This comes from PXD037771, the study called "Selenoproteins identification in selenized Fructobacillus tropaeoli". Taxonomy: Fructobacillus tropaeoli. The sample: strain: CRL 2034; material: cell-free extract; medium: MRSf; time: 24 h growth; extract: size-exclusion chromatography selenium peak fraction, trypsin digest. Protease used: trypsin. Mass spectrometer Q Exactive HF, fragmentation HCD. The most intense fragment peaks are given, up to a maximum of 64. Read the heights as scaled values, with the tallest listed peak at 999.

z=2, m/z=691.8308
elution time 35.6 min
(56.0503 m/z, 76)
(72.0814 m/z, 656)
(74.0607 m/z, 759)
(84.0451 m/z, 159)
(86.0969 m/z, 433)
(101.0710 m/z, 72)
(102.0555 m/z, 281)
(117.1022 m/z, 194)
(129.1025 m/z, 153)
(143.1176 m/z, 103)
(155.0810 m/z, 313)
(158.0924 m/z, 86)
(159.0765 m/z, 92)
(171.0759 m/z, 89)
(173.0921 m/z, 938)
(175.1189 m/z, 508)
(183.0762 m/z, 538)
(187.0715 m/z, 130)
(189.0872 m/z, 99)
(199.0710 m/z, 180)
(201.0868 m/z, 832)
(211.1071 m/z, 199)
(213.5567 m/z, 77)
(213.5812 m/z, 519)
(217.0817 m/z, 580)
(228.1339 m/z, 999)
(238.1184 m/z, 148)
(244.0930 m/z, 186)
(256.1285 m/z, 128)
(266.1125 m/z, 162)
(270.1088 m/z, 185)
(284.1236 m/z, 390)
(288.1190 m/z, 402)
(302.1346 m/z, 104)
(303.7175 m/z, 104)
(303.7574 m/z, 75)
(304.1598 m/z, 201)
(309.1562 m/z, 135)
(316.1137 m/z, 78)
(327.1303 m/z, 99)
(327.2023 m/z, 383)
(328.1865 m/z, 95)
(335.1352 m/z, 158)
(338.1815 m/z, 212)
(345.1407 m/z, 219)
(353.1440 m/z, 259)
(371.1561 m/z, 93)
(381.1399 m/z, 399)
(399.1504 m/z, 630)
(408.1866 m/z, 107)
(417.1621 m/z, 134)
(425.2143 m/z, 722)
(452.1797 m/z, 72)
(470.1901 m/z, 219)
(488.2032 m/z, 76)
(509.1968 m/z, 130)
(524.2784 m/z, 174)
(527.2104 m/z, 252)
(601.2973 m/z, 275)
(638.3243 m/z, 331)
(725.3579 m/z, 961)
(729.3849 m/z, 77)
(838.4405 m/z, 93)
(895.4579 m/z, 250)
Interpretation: EATDAGLSNVSYR
Match probability: 99%
Elemental formula: C57H91N17O23
Error: -0.2 ppm
Cleavages seen: 11 of 12
From protein: Universal stress protein UspA (FTRO_0040140, A0A3F3HEM5)
Protein positions: 76-88
Taxon: Fructobacillus tropaeoli
Neutral mass: 1381.647 Da
Order taken from the database: E1-A2
Matched peaks:
72.08: imm. V
74.06: imm. T
84.05: imm. E-H2O
86.10: imm. L/I
102.06: a1
158.09: y1-NH3
159.08: internal DA-CO
173.09: a2
175.12: y1
183.08: b2-H2O
187.07: internal DA
189.09: internal TD-CO
199.07: internal TD-H2O
201.09: b2
217.08: internal TD
244.09: internal DAG
270.11: internal ATD-H2O
284.12: b3-H2O
288.12: internal ATD
302.13: b3
338.18: y2
345.14: internal TDAG
399.15: b4-H2O
408.19: y3-NH3
417.16: b4
425.21: y3
470.19: b5-H2O
488.20: b5
524.28: y4
527.21: b6-H2O
638.32: y5
725.36: y6
838.44: y7
895.46: y8